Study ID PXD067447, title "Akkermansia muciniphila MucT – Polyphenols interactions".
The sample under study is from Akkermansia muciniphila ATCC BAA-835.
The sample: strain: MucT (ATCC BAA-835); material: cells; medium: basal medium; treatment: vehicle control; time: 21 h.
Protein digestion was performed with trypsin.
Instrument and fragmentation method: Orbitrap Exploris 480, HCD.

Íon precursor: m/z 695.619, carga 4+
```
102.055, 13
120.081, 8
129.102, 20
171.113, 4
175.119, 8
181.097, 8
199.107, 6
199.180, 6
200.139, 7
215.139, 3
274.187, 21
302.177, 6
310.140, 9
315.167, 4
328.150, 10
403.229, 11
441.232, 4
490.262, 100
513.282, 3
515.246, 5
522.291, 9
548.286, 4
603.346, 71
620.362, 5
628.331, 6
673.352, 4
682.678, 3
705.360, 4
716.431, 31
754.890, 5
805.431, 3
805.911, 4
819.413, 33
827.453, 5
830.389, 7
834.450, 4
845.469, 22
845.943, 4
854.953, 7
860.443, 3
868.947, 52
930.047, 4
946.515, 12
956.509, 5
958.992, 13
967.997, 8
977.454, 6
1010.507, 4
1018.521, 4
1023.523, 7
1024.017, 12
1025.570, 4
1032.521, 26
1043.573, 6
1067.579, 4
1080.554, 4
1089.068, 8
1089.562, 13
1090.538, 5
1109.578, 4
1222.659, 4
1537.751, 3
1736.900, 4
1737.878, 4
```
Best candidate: AKDAELSDFIYRVEVPTELISEVR, almost certain, 98%
Mods: none
Elemental formula: C124H199N31O41
Calculated mass: 2778.4440 Da
Bonds covered: 19 of 23
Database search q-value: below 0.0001
Protein match: Transcription termination/antitermination protein NusG (nusG, B2UQY7)
Protein positions: 32-55
Precursor neutral mass: 2778.447 Da
Order taken from the database: A1-K2, A4-E5, S7-D8, Y11-R12
Ions assigned: 102.055 is immonium E; 120.081 is immonium F; 171.113 is internal-PT-CO; 175.119 is y_1; 181.097 is internal-PT-H2O; 199.107 is internal-PT; 200.139 is b_2; 274.187 is y_2; 302.177 is y_5++; 310.140 is internal-PTE-H2O; 315.167 is b_3; 328.150 is internal-PTE; 403.229 is y_3; 441.232 is internal-PTEL; 490.262 is y_4; 513.282 is y_9-H2O++; 515.246 is b_5; 522.291 is y_9++; 548.286 is internal-YRVE; 603.346 is y_5; 628.331 is b_6; 705.360 is b_12++; 716.431 is y_6; 754.890 is b_13++; 819.413 is b_14++; 830.389 is b_8; 845.469 is y_7; 868.947 is b_15++; 946.515 is y_8; 958.992 is b_17-H2O++; 967.997 is b_17++; 977.454 is b_9; 1025.570 is y_9-H2O; 1032.521 is b_18++; 1043.573 is y_9; 1080.554 is b_19-NH3++; 1089.068 is b_19++; 1089.562 is b_19++ 13C; 1090.538 is b_10; 1736.900 is b_15